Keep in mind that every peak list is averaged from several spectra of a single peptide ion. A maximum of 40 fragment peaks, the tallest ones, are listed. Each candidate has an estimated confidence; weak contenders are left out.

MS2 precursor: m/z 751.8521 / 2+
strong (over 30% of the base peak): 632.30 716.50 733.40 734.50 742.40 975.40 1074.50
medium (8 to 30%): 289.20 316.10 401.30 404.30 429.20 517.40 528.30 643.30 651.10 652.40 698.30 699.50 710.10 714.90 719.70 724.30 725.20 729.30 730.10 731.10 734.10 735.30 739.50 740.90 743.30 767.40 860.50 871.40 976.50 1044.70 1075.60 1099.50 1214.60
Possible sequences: {"AEDIVDVEDIDNR": "near certain"}
Theoretical neutral mass: 1501.6896 Da | Intensity explained: 66% | Bonds covered: 10 of 12 | Source protein: Exosome complex exonuclease rrp6 (rrp6, Q10146) | Residues: 62-74 | Species: Schizosaccharomyces pombe
Fragment annotation: y2 289.20, b3 316.10, a4 401.30, y3 404.30, b4 429.20, y4 517.40, b5 528.30, y5 632.30, b6 643.30, y12++ 716.50, b7-H2O 724.30, b7 742.40, b7 13C 743.30, y7 860.50, b8 871.40, y8 975.40, y8 13C 976.50, y9 1074.50, y9 13C 1075.60, b10 1099.50, b11 1214.60

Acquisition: The biological source of the sample is Schizosaccharomyces pombe. Precursor fragmentation: CID. MS2 resolution: low (0.5 m/z tolerance).